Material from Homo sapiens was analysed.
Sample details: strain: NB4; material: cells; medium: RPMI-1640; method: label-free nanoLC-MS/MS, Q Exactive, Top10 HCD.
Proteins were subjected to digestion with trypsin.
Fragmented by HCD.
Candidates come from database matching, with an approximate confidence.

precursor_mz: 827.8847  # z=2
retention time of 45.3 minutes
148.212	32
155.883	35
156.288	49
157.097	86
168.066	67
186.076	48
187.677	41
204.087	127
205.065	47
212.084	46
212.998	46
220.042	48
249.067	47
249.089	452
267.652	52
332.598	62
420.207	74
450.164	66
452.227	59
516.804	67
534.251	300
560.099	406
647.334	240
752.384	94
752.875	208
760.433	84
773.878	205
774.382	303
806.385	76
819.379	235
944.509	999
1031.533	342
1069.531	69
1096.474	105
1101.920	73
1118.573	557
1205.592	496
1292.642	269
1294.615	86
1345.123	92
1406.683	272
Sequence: M(ox)TNSSSSPSLLNDSAK - 99%
Elemental formula: C65H111N19O29S
Error: +2.0 ppm
Backbone bonds with an ion: 10 of 15
Protein: PAN2-PAN3 deadenylation complex subunit PAN3 (PAN3, Q58A45)
Location: 186-201
Protein's organism: Homo sapiens
Precursor neutral mass: 1653.755 Da
Identified fragments: 944.51 is y9 | 1118.57 is y11 | 1205.59 is y12 | 249.09 is b2 | 1031.53 is y10 | 534.25 is y5 | 1406.68 is y14 | 1292.64 is y13 | 647.33 is y6 | 819.38 is prec-NH3++ | 760.43 is y7 | 420.21 is y4 | 450.16 is b4